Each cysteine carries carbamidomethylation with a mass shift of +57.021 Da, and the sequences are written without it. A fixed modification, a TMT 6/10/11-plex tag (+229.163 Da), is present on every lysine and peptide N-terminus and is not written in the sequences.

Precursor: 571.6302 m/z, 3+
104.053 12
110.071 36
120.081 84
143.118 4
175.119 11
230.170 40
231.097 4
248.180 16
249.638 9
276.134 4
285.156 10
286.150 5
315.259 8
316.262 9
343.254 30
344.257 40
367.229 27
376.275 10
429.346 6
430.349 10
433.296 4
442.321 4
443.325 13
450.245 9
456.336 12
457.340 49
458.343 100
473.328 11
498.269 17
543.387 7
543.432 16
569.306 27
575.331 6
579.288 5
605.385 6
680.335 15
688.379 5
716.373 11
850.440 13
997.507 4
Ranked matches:
1. HMAFFGLTEFQR (prob. 99%)
Mods: only the fixed ones | Share of listed intensity explained: 49% | Protein: Heparan-sulfate 6-O-sulfotransferase 2 (Hs6st2, Q80UW0) | Residues: 427-438 | Organism: Mus musculus | Observed mass: 1711.869 Da
Annotated peaks:
104.053 12 imm(M)
110.071 36 imm(H)
120.081 84 imm(F)
143.118 4 ?
175.119 11 y1
230.170 40 tag ion
231.097 4 int(TE)
248.180 16 ?
249.638 9 b2 2+
276.134 4 int(FQ)
285.156 10 b3 2+
286.150 5 y2-NH3
315.259 8 ?
316.262 9 ?
343.254 30 ?
344.257 40 ?
367.229 27 b1
376.275 10 ?
429.346 6 ?
430.349 10 ?
433.296 4 ?
442.321 4 ?
443.325 13 ?
450.245 9 y3
456.336 12 ?
457.340 49 ?
458.343 100 ?
473.328 11 ?
498.269 17 b2
543.387 7 ?
543.432 16 ?
569.306 27 b3
575.331 6 ?
579.288 5 y4
605.385 6 ?
680.335 15 y5
688.379 5 a4
716.373 11 b4
850.440 13 y7
997.507 4 y8

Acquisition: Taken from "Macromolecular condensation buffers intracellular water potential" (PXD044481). Origin (species): Mus musculus. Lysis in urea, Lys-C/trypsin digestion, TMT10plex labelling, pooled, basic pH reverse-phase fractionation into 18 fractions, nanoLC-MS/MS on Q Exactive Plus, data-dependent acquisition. Experimental condition: material: primary lung fibroblasts; tmt channels: control, hypoosmotic, hyperosmotic, low temperature, high temperature (duplicates) mixed in one run. Enzyme used for proteolysis: trypsin. Precursors were fragmented using HCD.